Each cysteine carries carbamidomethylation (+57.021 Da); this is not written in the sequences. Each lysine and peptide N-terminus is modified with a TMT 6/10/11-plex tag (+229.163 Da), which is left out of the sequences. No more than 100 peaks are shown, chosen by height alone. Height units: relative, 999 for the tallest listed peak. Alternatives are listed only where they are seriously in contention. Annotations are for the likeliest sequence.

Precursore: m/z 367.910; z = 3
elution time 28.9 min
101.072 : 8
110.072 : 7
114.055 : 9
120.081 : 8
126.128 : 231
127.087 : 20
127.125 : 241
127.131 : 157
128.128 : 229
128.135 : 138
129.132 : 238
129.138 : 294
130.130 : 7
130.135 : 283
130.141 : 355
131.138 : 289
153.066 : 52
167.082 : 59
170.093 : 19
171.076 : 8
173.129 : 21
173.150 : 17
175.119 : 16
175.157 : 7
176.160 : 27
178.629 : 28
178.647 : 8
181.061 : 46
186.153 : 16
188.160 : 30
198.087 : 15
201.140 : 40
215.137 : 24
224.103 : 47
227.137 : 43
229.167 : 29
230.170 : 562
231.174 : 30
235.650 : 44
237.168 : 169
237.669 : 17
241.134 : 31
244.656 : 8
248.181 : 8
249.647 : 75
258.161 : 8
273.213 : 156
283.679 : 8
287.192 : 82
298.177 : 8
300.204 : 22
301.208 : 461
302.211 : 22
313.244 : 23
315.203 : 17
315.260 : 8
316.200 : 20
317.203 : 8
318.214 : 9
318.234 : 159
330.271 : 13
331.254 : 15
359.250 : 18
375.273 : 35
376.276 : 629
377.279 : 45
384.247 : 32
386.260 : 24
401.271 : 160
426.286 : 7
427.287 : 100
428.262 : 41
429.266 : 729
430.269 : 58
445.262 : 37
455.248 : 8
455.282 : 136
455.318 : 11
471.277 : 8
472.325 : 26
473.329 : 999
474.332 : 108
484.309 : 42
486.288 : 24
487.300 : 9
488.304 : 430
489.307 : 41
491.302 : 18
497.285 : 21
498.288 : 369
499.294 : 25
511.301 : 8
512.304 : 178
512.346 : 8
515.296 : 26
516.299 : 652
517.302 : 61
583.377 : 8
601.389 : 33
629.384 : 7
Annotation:
  376.276 y1
  473.329 y2
  237.168 y2²⁺
  287.192 b1
  445.262 b3
  516.299 b4
  629.384 b5
  359.250 y1-NH3
  455.318 y2-H2O
  498.288 b4-H2O
  488.304 a4
  601.389 a5
  230.170 intact tag
  126.128 reporter
  127.125 reporter
  127.131 reporter
  128.128 reporter
  128.135 reporter
  129.132 reporter
  129.138 reporter
  130.130 reporter
  130.135 reporter
  130.141 reporter
  131.138 reporter
  231.174 intact tag isotope
  237.669 y2²⁺ isotope
  377.279 y1 isotope
  474.332 y2 isotope
  489.307 a4 isotope
  499.294 b4-H2O isotope
  517.302 b4 isotope
Potential peptides:
* GTGAIPK (0.85)
* other (0.15)
Modifications: only the fixed ones
Calculated monoisotopic mass: 1100.6959 Da
Explained intensity: 66%
Bond coverage: 5 of 6
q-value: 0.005
From protein: EH domain-binding protein 1-like protein 1 (Ehbp1l1, Q99MS7)
Position in protein: 1374-1380
Taxon: Mus musculus
Order not fixed by the main ion series: T2-G3

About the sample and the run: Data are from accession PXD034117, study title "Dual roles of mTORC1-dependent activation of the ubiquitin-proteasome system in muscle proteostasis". The biological material was derived from Mus musculus. The sample: material: skeletal muscle. Peptides were generated by digestion with trypsin. The experiment used Q Exactive HF as its mass spectrometer.